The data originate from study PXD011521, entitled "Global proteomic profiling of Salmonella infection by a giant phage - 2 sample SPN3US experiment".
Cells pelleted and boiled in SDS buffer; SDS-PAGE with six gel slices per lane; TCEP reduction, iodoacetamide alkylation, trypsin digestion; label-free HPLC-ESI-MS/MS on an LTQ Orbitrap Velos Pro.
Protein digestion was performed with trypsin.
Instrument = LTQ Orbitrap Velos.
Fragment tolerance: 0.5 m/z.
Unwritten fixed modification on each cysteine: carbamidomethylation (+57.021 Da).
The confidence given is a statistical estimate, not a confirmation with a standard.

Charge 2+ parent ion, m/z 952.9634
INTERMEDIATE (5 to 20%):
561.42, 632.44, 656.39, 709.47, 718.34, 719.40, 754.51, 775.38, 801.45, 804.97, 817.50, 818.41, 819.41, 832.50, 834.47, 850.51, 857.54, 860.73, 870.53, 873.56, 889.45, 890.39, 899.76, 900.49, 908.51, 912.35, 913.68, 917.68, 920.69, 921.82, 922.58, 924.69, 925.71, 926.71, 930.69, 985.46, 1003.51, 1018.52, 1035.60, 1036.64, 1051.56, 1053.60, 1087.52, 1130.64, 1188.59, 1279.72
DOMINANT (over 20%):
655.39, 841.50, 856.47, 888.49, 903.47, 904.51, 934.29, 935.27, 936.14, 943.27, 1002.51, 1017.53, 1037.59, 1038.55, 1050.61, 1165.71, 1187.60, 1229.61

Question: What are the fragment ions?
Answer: 561.42 y5, 632.44 y6, 719.40 y7, 903.47 y9, 1017.53 y10, 1130.64 y11, 1187.60 y12, 917.68 y18 2+, 718.34 b7, 775.38 b8, 888.49 b9, 1002.51 b10, 870.53 b9-H2O, 985.46 b10-NH3, 889.45 b9 M+1, 904.51 y9 M+1, 1003.51 b10 M+1, 1018.52 y10 M+1, 1188.59 y12 M+1

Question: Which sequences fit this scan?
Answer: AIM(+15.99)ASDLGLNPSSAGTDIR
ID confidence: 99%